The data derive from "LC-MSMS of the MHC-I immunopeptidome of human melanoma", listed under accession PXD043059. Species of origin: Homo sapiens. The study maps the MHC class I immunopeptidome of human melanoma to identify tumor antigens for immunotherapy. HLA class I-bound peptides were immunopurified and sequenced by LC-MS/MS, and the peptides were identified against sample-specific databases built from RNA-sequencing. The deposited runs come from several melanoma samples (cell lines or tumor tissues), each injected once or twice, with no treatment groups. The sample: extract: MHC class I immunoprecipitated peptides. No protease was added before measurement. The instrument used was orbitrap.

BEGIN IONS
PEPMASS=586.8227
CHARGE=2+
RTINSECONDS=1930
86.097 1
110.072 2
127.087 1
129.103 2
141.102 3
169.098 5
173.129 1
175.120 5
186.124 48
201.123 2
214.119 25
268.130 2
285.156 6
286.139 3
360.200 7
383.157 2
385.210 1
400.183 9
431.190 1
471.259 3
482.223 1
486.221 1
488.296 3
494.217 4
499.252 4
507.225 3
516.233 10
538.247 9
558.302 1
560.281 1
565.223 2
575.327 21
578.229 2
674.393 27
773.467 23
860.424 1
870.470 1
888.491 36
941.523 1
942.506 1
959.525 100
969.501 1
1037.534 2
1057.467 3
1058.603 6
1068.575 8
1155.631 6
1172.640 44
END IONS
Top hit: NVADVVSKGQR
Match confidence: 99%
Mods: none
Calculated monoisotopic mass: 1171.6309 Da
Mass error: -0.1 ppm
Explained intensity: 85%
Cleavages seen: 10 of 10
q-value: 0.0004
Protein: ATP-dependent RNA helicase DHX8 (DHX8, Q14562)
Residues: 308-318
Taxon: Homo sapiens
Stretches of unproven order: none
Fragment annotation: 175.120 -> y1, 186.124 -> a2, 214.119 -> b2, 268.130 -> b3-NH3, 285.156 -> b3, 286.139 -> int VAD, 360.200 -> y3, 383.157 -> b4-NH3, 385.210 -> int VADV, 400.183 -> b4, 471.259 -> a5, 482.223 -> b5-NH3, 488.296 -> y4, 499.252 -> b5, 558.302 -> y5-NH3, 575.327 -> y5, 674.393 -> y6, 773.467 -> y7, 870.470 -> b9, 888.491 -> y8, 941.523 -> y9-H2O, 942.506 -> y9-NH3, 959.525 -> y9, 1058.603 -> y10, 1172.640 -> parent